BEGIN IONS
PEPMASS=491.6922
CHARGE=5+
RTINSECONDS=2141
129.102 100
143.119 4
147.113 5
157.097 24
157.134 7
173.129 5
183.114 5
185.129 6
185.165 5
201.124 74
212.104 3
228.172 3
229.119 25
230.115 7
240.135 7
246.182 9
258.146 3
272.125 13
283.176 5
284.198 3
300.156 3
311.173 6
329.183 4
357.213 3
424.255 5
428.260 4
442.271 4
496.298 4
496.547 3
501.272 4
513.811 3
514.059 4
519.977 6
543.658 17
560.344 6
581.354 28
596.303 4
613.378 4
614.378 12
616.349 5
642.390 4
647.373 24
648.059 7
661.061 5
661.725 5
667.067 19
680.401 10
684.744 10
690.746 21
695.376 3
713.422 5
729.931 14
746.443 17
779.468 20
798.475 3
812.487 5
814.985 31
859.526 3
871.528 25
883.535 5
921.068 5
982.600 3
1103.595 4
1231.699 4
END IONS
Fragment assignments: 147.113 = y(1) +K, 246.182 = y(2) +V, 560.344 = y(5) +GKE, 647.373 = y(6) +S, 746.443 = y(7) +V, 859.526 = y(8) +I, 1103.595 = y(10) +DE, 1231.699 = y(11) +K, 616.349 = y(11)^2, 680.401 = y(12)^2 +K, 729.931 = y(13)^2 +V, 779.468 = y(14)^2 +V, 519.977 = y(14)^3, 814.985 = y(15)^2 +A, 543.658 = y(15)^3, 871.528 = y(16)^2 +L, 581.354 = y(16)^3, 921.068 = y(17)^2 +V, 614.378 = y(17)^3, 648.059 = y(18)^3 +T, 667.067 = y(19)^3 +G, 690.746 = y(20)^3 +A, 157.097 = b(2) +GV, 272.125 = b(3) +D, 228.172 = y(2)-H2O, 357.213 = y(3)-H2O, 596.303 = b(7)-H2O, 695.376 = b(8)-H2O, 129.102 = a(2), 157.134 = int LA-CO, 173.129 = int TV-CO, 183.114 = int TV-H2O, 185.129 = int LA, 201.124 = int TV, 212.104 = int AGT-H2O, 229.119 = int DL, 230.115 = int AGT, 240.135 = int KE-H2O, 258.146 = int KE, 284.198 = int VLA, 300.156 = int DLA, 329.183 = int AGTV, 501.272 = int KKDE
What it could be:
* GVDLAGTVLAVVKKDEIVSGKEVK 0.99
Modifications: none
Chemical formula: C109H192N28O35
Mass error: +5.7 ppm
Species: Methanococcus maripaludis
Stretches of unproven order: G1-V2, D15-E16, G20-E22

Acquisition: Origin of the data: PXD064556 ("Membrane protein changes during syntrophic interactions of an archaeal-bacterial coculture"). The study's record names Nitratidesulfovibrio vulgaris str. Hildenborough and Methanococcus maripaludis S2. Recorded for this sample: treatment: monoculture; material: whole cells; medium: CCMA medium, anaerobic, 37 °C; time: stationary phase. Enzyme used for proteolysis: trypsin. Measured on Orbitrap Exploris 480 (HCD).